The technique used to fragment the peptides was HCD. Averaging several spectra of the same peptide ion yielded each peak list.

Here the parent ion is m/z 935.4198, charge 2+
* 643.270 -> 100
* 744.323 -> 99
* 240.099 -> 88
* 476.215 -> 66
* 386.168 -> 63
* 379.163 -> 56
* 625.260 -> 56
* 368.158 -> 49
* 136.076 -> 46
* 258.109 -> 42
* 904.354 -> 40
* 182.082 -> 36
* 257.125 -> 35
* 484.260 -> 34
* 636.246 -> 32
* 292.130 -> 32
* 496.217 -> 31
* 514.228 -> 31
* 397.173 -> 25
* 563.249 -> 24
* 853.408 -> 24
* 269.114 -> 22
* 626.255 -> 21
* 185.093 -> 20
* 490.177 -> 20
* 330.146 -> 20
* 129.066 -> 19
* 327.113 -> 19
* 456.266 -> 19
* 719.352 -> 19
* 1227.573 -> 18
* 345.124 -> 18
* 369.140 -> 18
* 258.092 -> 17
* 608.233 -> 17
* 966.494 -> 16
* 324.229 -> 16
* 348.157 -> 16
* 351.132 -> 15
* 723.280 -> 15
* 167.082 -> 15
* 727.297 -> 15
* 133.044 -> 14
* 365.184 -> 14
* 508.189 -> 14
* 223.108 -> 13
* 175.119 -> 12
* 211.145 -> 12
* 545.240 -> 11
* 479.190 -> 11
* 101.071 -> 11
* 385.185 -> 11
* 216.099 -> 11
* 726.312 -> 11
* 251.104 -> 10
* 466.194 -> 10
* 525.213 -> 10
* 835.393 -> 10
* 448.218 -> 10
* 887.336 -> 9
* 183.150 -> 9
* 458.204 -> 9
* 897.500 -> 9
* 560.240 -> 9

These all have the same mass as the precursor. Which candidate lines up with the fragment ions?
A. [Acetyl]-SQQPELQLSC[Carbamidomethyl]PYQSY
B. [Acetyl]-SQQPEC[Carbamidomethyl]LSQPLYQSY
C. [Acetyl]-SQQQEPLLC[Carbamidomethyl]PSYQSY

It is C, [Acetyl]-SQQQEPLLC[Carbamidomethyl]PSYQSY.

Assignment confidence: 99%
Assignments: [(182.082, "y1"), (269.114, "y2"), (397.173, "y3"), (560.240, "y4"), (744.323, "y6"), (904.354, "y7"), (1227.573, "y10"), (258.109, "b2"), (386.168, "b3"), (514.228, "b4"), (643.270, "b5"), (853.408, "b7"), (966.494, "b8"), (251.104, "y2-H2O"), (379.163, "y3-H2O"), (726.312, "y6-H2O"), (727.297, "y6-NH3"), (240.099, "b2-H2O"), (368.158, "b3-H2O"), (369.140, "b3-NH3"), (496.217, "b4-H2O"), (625.260, "b5-H2O"), (835.393, "b7-H2O"), (167.082, "int. PS-H2O"), (183.150, "int. PL-CO"), (185.093, "int. PS"), (211.145, "int. PL"), (216.099, "int. QS"), (257.125, "int. QQ"), (258.092, "int. C[Carbamidomethyl]P"), (292.130, "int. YQ"), (324.229, "int. PLL"), (327.113, "int. C[Carbamidomethyl]PS-H2O"), (330.146, "int. PSY-H2O"), (345.124, "int. C[Carbamidomethyl]PS"), (348.157, "int. PSY"), (385.185, "int. QQQ"), (458.204, "int. LC[Carbamidomethyl]PS"), (466.194, "int. SYQS"), (476.215, "int. PSYQ"), (484.260, "int. PLLC[Carbamidomethyl]"), (508.189, "int. C[Carbamidomethyl]PSY"), (563.249, "int. PSYQS"), (101.071, "Q immonium"), (133.044, "C(cam) immonium"), (136.076, "Y immonium"), (626.255, "b5-H2O+i")]